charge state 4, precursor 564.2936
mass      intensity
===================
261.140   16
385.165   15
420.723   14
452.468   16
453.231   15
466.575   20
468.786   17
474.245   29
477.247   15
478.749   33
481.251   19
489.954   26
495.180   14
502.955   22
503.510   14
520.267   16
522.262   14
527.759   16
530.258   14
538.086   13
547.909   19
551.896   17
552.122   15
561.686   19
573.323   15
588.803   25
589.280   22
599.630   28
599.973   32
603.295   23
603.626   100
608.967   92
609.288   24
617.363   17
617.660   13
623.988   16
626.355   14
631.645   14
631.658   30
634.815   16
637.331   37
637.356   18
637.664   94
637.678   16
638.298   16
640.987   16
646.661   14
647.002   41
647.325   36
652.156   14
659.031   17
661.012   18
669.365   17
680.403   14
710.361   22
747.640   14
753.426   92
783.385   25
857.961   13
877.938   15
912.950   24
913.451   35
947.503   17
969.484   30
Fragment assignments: b4 (481.251); b9++ (520.267); b10++ (588.803); b16+++ (608.967); b5 (637.356); b17+++ (646.661); b12++ (710.361); b13-NH3++ (783.385); b16++ (912.950); b16++ isotope (913.451); b17++ (969.484)
Peptide call: SHQKRAPSFHDKYGNAILAGG
Assignment confidence: 90%
Mods: none
Formula: C99H152N32O29
Source protein: Cytochrome c oxidase subunit 7B, mitochondrial (Cox7b, P56393)
Residues: 25-45
Species: Mus musculus
Order not shown by the fragments: S1-K4, A6-F9, D11-K12, Y13-A16, L18-G21

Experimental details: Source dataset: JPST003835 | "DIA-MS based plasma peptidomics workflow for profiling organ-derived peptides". Sampled organism(s): Mus musculus. Sample details: material: kidney; extract: endogenous peptide extract. The peptides were not produced by a protease digestion step. Source instrument: timsTOF HT.